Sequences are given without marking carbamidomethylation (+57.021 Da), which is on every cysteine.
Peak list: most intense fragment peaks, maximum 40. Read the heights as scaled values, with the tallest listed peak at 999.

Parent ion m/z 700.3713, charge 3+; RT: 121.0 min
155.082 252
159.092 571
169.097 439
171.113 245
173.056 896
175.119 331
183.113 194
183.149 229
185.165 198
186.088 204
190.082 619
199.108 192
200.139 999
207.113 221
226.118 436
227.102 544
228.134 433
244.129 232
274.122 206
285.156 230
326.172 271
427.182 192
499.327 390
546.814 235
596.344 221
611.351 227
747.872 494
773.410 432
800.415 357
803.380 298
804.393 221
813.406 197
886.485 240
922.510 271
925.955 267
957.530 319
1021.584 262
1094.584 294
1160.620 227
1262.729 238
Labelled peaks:
- y5, 499.327
- b2 +NI, 228.134
- b6, 611.351
- b9-NH3, 922.510
- a2, 200.139
- int. VAN, 285.156
- immonium W, 159.092
Best hit: NIVANVLQSEAWM(ox)QPALAK
Confidence: toss-up, 60%

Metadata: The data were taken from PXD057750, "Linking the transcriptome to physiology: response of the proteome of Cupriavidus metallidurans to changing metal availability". Species of origin: Cupriavidus metallidurans CH34. Conditions of this sample: medium: Tris-buffered mineral salt medium with sodium gluconate. Peptides were generated by digestion with trypsin. Instrument: Orbitrap Exploris 480 (fragmentation by HCD).